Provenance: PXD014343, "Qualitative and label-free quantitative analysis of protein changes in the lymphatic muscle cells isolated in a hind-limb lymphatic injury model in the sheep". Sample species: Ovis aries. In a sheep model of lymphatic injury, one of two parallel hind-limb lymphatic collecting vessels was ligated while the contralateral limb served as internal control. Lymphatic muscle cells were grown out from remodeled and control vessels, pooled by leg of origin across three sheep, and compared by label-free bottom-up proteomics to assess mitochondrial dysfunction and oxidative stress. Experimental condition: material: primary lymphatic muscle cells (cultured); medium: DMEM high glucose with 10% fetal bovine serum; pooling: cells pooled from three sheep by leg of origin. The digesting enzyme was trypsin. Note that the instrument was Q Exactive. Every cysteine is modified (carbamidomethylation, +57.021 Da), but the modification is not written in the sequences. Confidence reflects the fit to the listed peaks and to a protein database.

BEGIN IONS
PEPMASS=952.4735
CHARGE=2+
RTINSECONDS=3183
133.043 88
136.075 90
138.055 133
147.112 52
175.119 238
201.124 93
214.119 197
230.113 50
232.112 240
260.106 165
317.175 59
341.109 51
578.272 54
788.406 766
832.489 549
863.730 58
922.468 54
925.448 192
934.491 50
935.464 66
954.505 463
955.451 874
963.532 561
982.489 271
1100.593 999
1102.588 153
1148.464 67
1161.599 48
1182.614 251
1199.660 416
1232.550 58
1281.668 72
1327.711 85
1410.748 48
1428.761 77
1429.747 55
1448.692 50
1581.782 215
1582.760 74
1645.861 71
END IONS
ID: CVSETQVHMGSVTVTLR (prob. 99%)
Mods: only the fixed ones; Chemical formula: C78H134N24O27S2; Calculated monoisotopic mass: 1902.9292 Da; Precursor mass error: +1.7 ppm; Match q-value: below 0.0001; Neutral mass: 1902.932 Da; Order taken from the database: C1-V2, S3-E4, G10-L16
Fragment annotation:
133.043 a1
175.119 y1
201.124 int VT
230.113 int TQ
232.112 a2
260.106 b2
832.489 y8
963.532 y9
1100.593 y10
1199.660 y11
1327.711 y12
1410.748 y13-18
1428.761 y13